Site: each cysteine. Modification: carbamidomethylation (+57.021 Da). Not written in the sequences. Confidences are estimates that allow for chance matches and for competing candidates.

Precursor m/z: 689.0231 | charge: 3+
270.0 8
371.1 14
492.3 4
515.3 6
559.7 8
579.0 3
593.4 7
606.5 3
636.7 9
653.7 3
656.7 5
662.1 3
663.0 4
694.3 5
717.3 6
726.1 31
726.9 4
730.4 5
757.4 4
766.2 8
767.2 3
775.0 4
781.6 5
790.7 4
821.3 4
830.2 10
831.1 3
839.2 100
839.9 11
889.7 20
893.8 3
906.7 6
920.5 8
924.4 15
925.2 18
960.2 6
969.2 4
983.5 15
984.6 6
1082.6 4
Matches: {"[Formyl]-SATTPEPNKKPENKPAEAK": 0.60, "S[Formyl]ATTPEPNKKPENKPAEAK": 0.20, "SAT[Formyl]TPEPNKKPENKPAEAK": 0.10}
Peak identities for the first candidate: b3-18 = 270.0, b4-18 = 371.1, y9^2 = 492.3, y5 = 515.3, b7-18 = 694.3, y13^2 = 726.1, y7 = 757.4, y14^2 = 790.7, y15-18^2 = 830.2, y15^2 = 839.2, y16^2 = 889.7, b17^2 = 924.4, b18^2 = 960.2, y9 = 983.5, y9 M+1 = 984.6, b10 = 1082.6

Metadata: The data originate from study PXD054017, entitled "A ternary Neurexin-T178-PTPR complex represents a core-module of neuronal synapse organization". The study covers Mus musculus and Rattus norvegicus. Recorded for this sample: material: brain membrane fraction; treatment: affinity purification with anti-GBRG2; method: Orbitrap Elite, CID top10. Digestion enzyme: trypsin. Expect fragment mass errors of up to 0.5 m/z.